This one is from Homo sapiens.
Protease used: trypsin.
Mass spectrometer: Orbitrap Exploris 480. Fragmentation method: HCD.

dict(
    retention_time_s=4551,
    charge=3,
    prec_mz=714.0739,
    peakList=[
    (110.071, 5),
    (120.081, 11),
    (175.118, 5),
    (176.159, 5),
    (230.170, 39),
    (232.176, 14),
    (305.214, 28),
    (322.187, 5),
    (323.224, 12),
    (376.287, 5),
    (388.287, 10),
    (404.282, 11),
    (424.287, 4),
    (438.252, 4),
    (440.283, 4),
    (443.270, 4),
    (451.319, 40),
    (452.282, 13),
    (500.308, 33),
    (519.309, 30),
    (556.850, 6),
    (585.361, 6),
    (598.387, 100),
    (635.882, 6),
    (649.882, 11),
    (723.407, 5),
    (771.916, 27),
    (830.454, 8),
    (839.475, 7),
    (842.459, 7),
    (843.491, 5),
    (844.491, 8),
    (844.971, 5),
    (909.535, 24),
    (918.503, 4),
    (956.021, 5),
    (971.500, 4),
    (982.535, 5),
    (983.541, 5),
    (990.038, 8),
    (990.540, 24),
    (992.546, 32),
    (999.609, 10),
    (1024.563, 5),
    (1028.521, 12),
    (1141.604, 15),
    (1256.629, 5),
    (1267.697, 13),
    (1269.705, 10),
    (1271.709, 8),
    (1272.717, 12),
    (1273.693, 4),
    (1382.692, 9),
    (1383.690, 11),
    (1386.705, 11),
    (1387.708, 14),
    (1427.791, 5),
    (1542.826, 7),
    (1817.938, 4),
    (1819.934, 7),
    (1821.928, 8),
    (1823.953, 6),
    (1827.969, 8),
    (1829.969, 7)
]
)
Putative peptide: (tmtpro)-FK(tmtpro)DLGEEN(deam)FK(tmtpro)
Certainty: 0.99
Modified residues: a TMTpro tag on the N-terminus, a TMTpro tag on K2, deamidation on N8 and a TMTpro tag on K10
Formula: C80[13C]21H157N15[15N]6O28
Precursor mass error: -1.6 ppm
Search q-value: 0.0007
Measured neutral mass: 2139.200 Da
Residues whose order the peaks leave open: none
Annotated peaks: imm. F = 120.081, whole tag = 305.214, a1 = 424.287, y1 = 451.319, b1 = 452.282, b3^2 = 500.308, b4^2 = 556.850, b5^2 = 585.361, y2 = 598.387, b6^2 = 649.882, b8^2 = 771.916, y4 = 842.459, y9^2 = 844.971, y5 = 971.500, b3 = 999.609, y6 = 1028.521, y7 = 1141.604, y8 = 1256.629, b7 = 1427.791, b8 = 1542.826